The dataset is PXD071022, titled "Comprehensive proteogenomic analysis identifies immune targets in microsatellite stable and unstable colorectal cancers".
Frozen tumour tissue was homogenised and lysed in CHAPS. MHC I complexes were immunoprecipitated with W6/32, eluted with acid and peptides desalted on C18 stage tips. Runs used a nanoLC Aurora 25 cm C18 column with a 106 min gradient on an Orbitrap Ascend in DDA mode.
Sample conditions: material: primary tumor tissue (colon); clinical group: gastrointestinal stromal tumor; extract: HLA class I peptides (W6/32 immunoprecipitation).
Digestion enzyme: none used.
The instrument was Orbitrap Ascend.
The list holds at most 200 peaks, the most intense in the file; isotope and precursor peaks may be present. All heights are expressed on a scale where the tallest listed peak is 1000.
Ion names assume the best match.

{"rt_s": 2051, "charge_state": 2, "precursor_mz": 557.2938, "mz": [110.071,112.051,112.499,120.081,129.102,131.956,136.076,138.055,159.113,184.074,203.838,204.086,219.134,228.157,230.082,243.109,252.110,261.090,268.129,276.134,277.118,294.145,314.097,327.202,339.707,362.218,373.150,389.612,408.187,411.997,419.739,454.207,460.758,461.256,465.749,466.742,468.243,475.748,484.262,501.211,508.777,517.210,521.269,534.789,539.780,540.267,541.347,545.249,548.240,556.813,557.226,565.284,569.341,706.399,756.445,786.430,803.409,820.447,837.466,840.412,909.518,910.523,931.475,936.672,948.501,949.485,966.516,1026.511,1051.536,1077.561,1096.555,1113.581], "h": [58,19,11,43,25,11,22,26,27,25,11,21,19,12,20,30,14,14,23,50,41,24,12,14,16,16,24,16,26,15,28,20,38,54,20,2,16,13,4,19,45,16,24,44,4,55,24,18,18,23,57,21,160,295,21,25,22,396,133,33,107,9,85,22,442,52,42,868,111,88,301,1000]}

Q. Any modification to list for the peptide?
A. Modifications to report: none.

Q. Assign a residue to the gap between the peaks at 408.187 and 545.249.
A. The separation is 137.062, consistent with histidine (H) at residue mass 137.059.

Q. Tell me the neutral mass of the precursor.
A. It comes to 1112.573 Da, via (m/z − 1.00728) × 2.

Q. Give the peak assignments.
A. 294.15 y2, 408.19 y3, 545.25 y4, 569.34 b5, 706.40 b6, 820.45 b7, 948.50 b8, 276.13 y2-H2O, 277.12 y2-NH3, 803.41 b7-NH3, 931.48 b8-NH3, 465.75 b8-H2O++, 541.35 a5, 1113.58 prec, 110.07 immonium H, 120.08 immonium F

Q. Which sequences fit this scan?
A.
1) RIVAEHNQF (firm, 98%)

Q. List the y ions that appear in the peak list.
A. y2, y3 and y4.

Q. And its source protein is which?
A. Nesprin-1 (SYNE1, Q8NF91), residues 3277 to 3285.

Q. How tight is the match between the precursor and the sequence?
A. The error is +0.3 ppm, given a calculated m/z of 557.2936.

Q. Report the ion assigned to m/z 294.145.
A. The annotation at m/z 294.145 is y2, which stands for the last 2 residues (QF), charge 1+.